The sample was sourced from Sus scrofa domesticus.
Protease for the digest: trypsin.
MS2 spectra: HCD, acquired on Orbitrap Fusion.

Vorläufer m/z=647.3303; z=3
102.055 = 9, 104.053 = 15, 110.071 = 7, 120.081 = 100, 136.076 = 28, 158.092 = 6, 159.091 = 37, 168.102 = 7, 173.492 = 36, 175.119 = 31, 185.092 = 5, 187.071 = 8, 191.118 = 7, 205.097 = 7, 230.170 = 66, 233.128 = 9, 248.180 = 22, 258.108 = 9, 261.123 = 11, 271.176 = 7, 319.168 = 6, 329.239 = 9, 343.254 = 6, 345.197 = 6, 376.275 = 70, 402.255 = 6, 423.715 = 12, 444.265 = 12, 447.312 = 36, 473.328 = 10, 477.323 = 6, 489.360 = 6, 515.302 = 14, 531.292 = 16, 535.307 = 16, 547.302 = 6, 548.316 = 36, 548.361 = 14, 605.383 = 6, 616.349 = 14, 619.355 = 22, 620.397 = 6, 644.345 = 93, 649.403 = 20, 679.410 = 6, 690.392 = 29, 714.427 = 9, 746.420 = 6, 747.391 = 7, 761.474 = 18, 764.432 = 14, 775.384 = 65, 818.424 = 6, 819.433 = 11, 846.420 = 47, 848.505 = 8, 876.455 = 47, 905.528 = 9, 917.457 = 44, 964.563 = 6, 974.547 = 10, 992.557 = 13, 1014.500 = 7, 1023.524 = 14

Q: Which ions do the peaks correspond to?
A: imm(F) 120.08 | b4 644.35 | intact tag 230.17 | b5 775.38 | y8 876.46 | b6 846.42 | b7 917.46 | y4 548.32 | y1 175.12 | y6 690.39 | imm(Y) 136.08 | y5 619.36 | y4-NH3 531.29 | imm(M) 104.05 | b3 515.30 | a4 616.35 | y9 1023.52 | b2 444.27 | y7 819.43 | internal-PY 261.12 | internal-PY-CO 233.13 | internal-GEA 258.11 | imm(E) 102.06 | b1 329.24 | internal-DA 187.07 | internal-FG 205.10 | y2-NH3 271.18 | a5 747.39 | a6 818.42 | y1-NH3 158.09

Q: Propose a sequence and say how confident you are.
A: (+229.16)-VDAEMAAFGEAAPYLR
Estimated confidence: very strong

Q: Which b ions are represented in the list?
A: b1, b2, b3, b4, b5, b6 and b7.

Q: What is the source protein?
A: Myosin-7 (MYH7, P79293), residues 2 to 17; it is shared, with other genes numbering 16.

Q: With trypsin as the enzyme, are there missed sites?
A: Missed sites: 0.